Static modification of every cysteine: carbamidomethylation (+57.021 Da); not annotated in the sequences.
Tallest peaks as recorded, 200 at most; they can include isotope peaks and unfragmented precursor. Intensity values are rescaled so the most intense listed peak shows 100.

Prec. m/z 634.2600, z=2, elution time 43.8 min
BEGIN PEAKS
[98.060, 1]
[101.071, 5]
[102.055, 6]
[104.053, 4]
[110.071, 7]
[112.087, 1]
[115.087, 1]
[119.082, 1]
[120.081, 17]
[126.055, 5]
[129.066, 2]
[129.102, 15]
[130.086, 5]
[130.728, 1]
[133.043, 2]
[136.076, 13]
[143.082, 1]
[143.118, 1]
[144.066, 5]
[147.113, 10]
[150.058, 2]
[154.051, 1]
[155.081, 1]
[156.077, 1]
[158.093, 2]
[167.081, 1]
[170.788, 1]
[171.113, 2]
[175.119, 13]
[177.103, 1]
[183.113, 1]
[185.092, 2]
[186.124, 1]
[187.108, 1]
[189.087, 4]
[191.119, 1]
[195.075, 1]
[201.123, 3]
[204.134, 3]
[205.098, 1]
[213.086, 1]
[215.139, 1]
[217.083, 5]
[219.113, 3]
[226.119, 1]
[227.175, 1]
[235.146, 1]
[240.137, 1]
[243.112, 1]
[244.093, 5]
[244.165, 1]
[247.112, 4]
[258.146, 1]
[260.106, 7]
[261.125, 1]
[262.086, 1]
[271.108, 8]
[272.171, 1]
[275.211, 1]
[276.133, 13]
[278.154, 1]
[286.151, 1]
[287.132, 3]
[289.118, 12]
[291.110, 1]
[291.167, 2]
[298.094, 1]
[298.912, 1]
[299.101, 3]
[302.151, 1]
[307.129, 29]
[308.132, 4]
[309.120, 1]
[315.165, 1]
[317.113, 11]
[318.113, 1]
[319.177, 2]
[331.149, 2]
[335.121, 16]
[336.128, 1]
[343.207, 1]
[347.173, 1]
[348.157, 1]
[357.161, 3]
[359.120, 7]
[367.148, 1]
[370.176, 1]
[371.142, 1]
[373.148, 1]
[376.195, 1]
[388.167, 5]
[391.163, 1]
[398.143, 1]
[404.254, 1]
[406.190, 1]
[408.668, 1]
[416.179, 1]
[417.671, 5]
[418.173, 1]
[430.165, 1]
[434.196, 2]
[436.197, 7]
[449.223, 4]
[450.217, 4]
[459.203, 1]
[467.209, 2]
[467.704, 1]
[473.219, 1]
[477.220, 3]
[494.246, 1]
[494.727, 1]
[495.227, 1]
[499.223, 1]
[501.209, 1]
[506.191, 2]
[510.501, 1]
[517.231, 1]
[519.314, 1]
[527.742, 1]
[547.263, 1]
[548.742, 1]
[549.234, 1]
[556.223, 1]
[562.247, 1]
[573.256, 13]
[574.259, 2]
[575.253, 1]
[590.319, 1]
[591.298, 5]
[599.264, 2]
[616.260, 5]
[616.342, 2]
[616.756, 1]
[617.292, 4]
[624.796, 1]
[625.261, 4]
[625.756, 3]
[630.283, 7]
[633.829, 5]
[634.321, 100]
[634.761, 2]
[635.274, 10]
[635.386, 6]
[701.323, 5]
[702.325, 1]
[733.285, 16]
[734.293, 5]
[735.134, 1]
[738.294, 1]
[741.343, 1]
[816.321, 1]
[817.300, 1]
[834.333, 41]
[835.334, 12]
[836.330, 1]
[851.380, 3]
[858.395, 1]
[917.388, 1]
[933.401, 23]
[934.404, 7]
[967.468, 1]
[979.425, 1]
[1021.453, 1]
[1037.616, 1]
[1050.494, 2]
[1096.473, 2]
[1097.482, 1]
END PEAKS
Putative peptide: [Acetyl]-EYVTCHTCR - very high
Mods: acetylation on the N-terminus | Elemental formula: C51H78N16O18S2 | Calculated mass: 1266.5121 Da | Error: -5.3 ppm | Backbone bonds with an ion: 7 of 8 | Measured neutral mass: 1266.505 Da | Order not fixed by the main ion series: T7-C8
Peak labels:
m/z 175.12: y1
m/z 436.20: y3
m/z 573.26: y4
m/z 287.13: y4²⁺
m/z 733.29: y5
m/z 367.15: y5²⁺
m/z 834.33: y6
m/z 417.67: y6²⁺
m/z 933.40: y7
m/z 467.21: y7²⁺
m/z 1096.47: y8
m/z 548.74: y8²⁺
m/z 335.12: b2
m/z 434.20: b3
m/z 158.09: y1-NH3
m/z 556.22: y4-NH3
m/z 816.32: y6-H2O
m/z 817.30: y6-NH3
m/z 408.67: y6-H2O²⁺
m/z 317.11: b2-H2O
m/z 416.18: b3-H2O
m/z 517.23: b4-H2O
m/z 144.07: a1
m/z 307.13: a2
m/z 625.26: p-H2O²⁺
m/z 183.11: internal-VT-H2O
m/z 201.12: internal-VT
m/z 262.09: internal-TC
m/z 102.06: E immonium
m/z 110.07: H immonium
m/z 112.09: R-NH3 immonium
m/z 133.04: C(cam) immonium
m/z 136.08: Y immonium
m/z 308.13: a2 iso1
m/z 318.11: b2-H2O iso1
m/z 418.17: y6²⁺ iso1
m/z 574.26: y4 iso1
m/z 734.29: y5 iso1
m/z 835.33: y6 iso1
m/z 836.33: y6 iso2
m/z 934.40: y7 iso1
m/z 1097.48: y8 iso1

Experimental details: The sample derives from Homo sapiens. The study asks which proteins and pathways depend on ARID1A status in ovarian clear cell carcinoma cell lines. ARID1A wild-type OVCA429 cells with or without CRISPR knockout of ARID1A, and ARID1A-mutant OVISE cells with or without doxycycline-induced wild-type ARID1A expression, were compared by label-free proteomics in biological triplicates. Sample conditions: strain: OVISE; material: cultured cells; genotype: ARID1A mutant with tet-inducible wild-type ARID1A; treatment: vehicle (DMSO); time: 96 h; medium: RPMI 1640 with 10% fetal calf serum. The proteins were cleaved with trypsin. The data were collected using HCD fragmentation.